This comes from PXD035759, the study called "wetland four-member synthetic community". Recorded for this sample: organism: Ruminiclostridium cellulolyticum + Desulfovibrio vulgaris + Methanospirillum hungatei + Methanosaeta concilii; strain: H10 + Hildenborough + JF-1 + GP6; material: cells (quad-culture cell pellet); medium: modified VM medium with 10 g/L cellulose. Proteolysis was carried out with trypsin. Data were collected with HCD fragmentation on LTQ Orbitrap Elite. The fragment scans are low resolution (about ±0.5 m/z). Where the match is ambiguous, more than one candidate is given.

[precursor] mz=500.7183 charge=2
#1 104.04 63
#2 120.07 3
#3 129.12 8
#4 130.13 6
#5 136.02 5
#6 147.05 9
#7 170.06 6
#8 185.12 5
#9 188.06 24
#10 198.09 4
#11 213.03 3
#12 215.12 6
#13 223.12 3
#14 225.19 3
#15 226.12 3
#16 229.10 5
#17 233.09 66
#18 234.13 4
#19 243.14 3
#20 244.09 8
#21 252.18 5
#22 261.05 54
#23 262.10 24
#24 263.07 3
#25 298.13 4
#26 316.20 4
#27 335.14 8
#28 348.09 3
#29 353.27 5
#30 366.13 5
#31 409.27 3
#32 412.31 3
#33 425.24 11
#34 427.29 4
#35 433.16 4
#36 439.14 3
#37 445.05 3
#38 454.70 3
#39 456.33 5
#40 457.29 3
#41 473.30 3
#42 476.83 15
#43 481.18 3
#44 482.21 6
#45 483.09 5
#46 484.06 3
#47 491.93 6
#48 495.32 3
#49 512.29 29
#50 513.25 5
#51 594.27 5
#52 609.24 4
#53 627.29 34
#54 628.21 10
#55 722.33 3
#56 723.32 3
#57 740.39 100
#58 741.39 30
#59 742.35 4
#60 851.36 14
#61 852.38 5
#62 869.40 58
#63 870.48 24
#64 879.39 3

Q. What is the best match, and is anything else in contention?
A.
#1 MELDSYDK	almost certain

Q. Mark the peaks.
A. {"y1-H2O": 129.12, "immonium Y": 136.02, "y1": 147.05, "a2": 233.09, "b2-H2O": 243.14, "b2": 261.05, "y3": 425.24, "y4-NH3": 495.32, "y4": 512.29, "y4 iso1": 513.25, "y5-H2O": 609.24, "y5": 627.29, "y5 iso1": 628.21, "y6": 740.39, "y6 iso1": 741.39, "y7-H2O": 851.36, "y7": 869.40, "y7 iso1": 870.48}

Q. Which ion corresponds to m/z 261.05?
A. Ion b2 is the peak at m/z 261.05: the first 2 residues (ME), charge 1+.